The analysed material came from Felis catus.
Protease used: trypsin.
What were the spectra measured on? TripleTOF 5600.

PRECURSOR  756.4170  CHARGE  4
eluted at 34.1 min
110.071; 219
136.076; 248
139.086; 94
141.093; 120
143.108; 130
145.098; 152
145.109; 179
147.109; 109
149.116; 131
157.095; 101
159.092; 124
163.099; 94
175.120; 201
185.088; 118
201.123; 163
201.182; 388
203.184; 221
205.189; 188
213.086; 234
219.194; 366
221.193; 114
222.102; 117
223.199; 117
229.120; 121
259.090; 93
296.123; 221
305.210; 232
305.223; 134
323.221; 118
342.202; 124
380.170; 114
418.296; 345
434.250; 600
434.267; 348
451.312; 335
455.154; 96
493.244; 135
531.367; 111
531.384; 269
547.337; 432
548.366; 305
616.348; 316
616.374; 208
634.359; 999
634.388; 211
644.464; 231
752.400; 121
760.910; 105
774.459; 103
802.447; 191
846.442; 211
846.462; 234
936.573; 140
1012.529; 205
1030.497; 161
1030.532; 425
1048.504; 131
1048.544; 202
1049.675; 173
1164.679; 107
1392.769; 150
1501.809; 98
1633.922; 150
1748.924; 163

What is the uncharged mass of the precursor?
Neutral mass: 3021.639 Da; formula: (m/z − 1.00728) × 4.

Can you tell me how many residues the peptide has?
A total of 21 residues.

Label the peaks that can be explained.
* 451.31 = y1
* 936.57 = y5
* 1049.68 = y6
* 1164.68 = y7
* 1392.77 = y9
* 760.91 = y10^2
* 1633.92 = y11
* 1748.92 = y12
* 434.25 = b1
* 547.34 = b2
* 634.36 = b3
* 846.44 = b5
* 1048.54 = b7
* 752.40 = y10-NH3^2
* 616.35 = b3-H2O
* 1030.53 = b7-H2O
* 342.20 = internal LLD
* 305.21 = whole tag

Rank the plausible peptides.
(itraq8)-EISPDTTLLDLQNNDISELRK(itraq8) [confident, 99%]

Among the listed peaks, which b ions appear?
b1, b2, b3, b5 and b7.